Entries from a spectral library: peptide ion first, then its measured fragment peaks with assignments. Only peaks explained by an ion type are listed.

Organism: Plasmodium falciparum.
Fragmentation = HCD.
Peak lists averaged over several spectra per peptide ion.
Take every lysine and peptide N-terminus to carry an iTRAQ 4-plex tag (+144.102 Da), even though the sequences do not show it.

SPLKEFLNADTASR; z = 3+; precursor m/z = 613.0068
[145.108, 670] = tag ion
[158.092, 131] = y1-NH3
[175.119, 593] = y1
[204.145, 203] = a1
[232.141, 430] = b1
[301.200, 205] = a2
[357.742, 113] = b4++
[414.284, 258] = a3
[422.264, 316] = b5++
[434.236, 647] = y4
[483.343, 99] = int. PLK
[495.799, 388] = b6++
[549.262, 143] = y5
[552.340, 110] = b7++
[607.003, 149] = precursor-H2O+++
[609.359, 157] = b8++
[620.299, 196] = y6
[698.373, 138] = y11++
[702.395, 198] = b10++
[734.344, 470] = y7
[754.913, 142] = y12++
[759.453, 107] = int. PLKEF
[803.441, 999] = y13++
[994.500, 251] = y9
[1123.536, 204] = y10
ID confidence: confident, 99%